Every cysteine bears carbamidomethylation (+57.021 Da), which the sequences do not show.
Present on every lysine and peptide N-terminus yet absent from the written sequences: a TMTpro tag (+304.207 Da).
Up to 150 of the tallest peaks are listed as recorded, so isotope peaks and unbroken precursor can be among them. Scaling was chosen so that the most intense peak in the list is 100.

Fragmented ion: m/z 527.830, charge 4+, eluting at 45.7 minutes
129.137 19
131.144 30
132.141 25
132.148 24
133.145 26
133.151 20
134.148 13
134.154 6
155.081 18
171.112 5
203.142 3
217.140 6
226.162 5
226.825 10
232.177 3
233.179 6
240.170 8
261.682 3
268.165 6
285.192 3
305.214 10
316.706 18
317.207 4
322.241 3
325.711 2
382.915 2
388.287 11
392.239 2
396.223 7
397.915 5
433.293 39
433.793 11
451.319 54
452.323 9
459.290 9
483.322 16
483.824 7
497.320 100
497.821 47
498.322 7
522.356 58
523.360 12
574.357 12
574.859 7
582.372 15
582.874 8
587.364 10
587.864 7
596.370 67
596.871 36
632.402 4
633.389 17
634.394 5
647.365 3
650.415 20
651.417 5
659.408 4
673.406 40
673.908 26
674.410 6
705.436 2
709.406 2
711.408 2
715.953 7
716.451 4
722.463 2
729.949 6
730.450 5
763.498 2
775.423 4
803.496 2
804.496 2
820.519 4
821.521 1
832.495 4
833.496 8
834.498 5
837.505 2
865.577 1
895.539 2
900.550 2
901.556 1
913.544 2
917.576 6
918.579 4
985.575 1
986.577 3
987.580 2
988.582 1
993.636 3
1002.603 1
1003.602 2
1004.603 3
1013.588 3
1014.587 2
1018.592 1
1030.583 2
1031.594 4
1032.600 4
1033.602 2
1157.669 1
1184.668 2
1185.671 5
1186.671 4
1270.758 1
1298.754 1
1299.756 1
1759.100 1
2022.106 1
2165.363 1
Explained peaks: 451.319 (y1+), 226.162 (y1++), 522.356 (y2+), 261.682 (y2++), 650.415 (y3+), 325.711 (y3++), 763.498 (y4+), 820.519 (y5+), 917.576 (y6+), 459.290 (y6++), 865.577 (b2+), 433.293 (b2++), 993.636 (b3+), 497.320 (b3++), 596.370 (b5++), 673.406 (b7++), 729.949 (b8++), 632.402 (y3-H2O+), 633.389 (y3-NH3+), 803.496 (y5-NH3+), 900.550 (y6-NH3+), 587.364 (b5-H2O++), 155.081 (internal PG), 171.112 (internal GI), 268.165 (internal PGI), 396.223 (internal PGIQ), 305.214 (whole tag), 129.137 (reporter ion), 131.144 (reporter ion), 132.141 (reporter ion), 132.148 (reporter ion), 133.145 (reporter ion), 133.151 (reporter ion), 134.148 (reporter ion), 134.154 (reporter ion), 433.793 (b2++ isotope), 452.323 (y1+ isotope), 497.821 (b3++ isotope), 498.322 (b3++ 2nd isotope), 523.360 (y2+ isotope), 587.864 (b5-H2O++ isotope), 596.871 (b5++ isotope), 634.394 (y3-NH3+ isotope), 651.417 (y3+ isotope), 673.908 (b7++ isotope), 674.410 (b7++ 2nd isotope), 730.450 (b8++ isotope), 804.496 (y5-NH3+ isotope), 821.521 (y5+ isotope), 901.556 (y6-NH3+ isotope), 918.579 (y6+ isotope)
Putative peptide: QKQPTPGIQAK - 0.99
Chemical formula: C76[13C]21H165N19[15N]6O25
Calculated monoisotopic mass: 2107.2935 Da
Observed mass: 2107.291 Da

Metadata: Peptides were produced with trypsin as the protease. Data were collected on Orbitrap Fusion Lumos.